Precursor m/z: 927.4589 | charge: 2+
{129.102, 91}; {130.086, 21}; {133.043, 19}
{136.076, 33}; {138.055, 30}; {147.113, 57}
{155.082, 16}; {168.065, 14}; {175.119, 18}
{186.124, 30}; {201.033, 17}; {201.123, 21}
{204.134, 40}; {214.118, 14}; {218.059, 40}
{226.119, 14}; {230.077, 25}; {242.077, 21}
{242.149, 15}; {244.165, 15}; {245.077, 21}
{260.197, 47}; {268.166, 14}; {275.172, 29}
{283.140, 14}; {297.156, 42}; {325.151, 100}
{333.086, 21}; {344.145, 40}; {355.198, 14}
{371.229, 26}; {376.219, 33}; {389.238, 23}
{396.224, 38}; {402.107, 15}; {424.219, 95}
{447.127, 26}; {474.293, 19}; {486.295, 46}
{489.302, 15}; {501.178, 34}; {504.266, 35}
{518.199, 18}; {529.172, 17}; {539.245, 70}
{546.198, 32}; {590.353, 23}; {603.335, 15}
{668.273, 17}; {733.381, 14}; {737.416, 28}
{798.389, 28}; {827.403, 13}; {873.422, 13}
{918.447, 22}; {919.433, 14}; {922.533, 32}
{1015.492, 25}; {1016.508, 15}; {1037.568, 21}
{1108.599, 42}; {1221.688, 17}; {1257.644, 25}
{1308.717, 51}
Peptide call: GC[Carbamidomethyl]DNVSIADGKFTLTAGK
Confidence: 99%
Modifications: carbamidomethylation on C2
Chemical formula: C78H128N22O28S
Precursor error: +2.3 ppm
Explained intensity: 41%
Cleavages seen: 15 of 17
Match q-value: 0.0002
Protein match: Lipoprotein (TDE_0626, Q73Q18)
Protein positions: 219-236
Protein's organism: Treponema denticola
Residues the ladder does not order: G1-C2, G10-K11
Peaks accounted for:
y1 147.113
y2 204.134
y3 275.172
y4 376.219
y5 489.302
y6 590.353
y7 737.416
y9 922.533
y10 1037.568
y11 1108.599
y12 1221.688
y13 1308.717
b2 218.059
b3 333.086
b4 447.127
b5 546.198
y1-18 129.102
y1-17 130.086
y2-18 186.124
b5-17 529.172
a5 518.199
precursor-18^2 918.447
int VSIA 371.229
immonium C(cam) 133.043

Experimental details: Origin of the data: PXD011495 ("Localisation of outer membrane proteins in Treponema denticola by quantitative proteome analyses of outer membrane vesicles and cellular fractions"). Sample source (organism): Treponema denticola ATCC 35405. Recorded for this sample: strain: ATCC 35405. Protein digestion was performed with trypsin. These spectra were measured on Q Exactive.